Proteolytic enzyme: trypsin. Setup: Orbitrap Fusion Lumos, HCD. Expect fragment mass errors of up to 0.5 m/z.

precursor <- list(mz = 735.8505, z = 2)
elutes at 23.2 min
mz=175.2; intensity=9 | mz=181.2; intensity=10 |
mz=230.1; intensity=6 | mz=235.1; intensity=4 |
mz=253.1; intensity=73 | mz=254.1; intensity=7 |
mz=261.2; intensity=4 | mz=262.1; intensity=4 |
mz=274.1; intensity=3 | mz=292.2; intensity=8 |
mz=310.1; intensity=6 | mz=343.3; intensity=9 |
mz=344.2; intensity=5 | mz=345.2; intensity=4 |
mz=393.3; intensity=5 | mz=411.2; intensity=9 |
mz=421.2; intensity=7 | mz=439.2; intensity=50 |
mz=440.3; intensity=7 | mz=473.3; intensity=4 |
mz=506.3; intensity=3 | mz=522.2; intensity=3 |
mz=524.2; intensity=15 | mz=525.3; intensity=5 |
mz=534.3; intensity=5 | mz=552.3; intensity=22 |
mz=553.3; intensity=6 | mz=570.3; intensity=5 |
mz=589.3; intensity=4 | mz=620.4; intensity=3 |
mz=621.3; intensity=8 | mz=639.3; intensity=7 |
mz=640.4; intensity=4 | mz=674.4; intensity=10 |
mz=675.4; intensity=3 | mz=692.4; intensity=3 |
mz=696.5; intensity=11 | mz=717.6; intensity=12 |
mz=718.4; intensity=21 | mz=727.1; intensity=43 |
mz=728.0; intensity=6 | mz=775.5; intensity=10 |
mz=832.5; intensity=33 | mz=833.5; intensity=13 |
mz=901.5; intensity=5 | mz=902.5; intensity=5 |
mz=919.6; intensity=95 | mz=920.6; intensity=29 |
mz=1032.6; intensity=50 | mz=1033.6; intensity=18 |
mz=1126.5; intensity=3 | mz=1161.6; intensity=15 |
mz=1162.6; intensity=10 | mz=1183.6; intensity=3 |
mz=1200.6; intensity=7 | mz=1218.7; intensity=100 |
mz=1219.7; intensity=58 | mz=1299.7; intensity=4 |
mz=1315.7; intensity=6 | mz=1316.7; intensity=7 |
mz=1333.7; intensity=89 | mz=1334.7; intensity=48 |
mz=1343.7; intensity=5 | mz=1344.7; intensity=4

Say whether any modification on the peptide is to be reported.
No, none.

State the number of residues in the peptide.
A total of 14 residues.

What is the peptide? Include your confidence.
HDGEISGTSNQGLR
Confidence in the match: high, 99%
Competing matches: -

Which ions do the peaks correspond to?
175.2 y1
235.1 b2-H2O
253.1 b2
292.2 b3-H2O
310.1 b3
411.2 a4
421.2 b4-H2O
439.2 b4
440.3 b4 M+1
473.3 y4
524.2 a5
534.3 b5-H2O
552.3 b5
553.3 b5 M+1
570.3 y5-NH3
621.3 b6-H2O
639.3 b6
674.4 y6
675.4 y6 M+1
696.5 b7
727.1 precursor-H2O 2+
775.5 y7
832.5 y8
833.5 y8 M+1
901.5 y9-H2O
902.5 y9-NH3
919.6 y9
920.6 y9 M+1
1032.6 y10
1033.6 y10 M+1
1126.5 b11
1161.6 y11
1162.6 y11 M+1
1183.6 b12
1200.6 y12-H2O
1218.7 y12
1219.7 y12 M+1
1315.7 y13-H2O
1316.7 y13-NH3
1333.7 y13
1334.7 y13 M+1

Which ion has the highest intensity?
The ion observed at m/z 1218.7 is y12. It represents the last 12 residues (GEISGTSNQGLR), charge 1+.

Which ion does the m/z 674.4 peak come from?
The ion y6 gives the peak at m/z 674.4; it corresponds to the last 6 residues (SNQGLR), charge 1+.

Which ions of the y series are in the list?
y1, y4, y6, y7, y8, y9, y10, y11, y12 and y13.

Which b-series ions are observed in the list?
b2, b3, b4, b5, b6, b7, b11 and b12.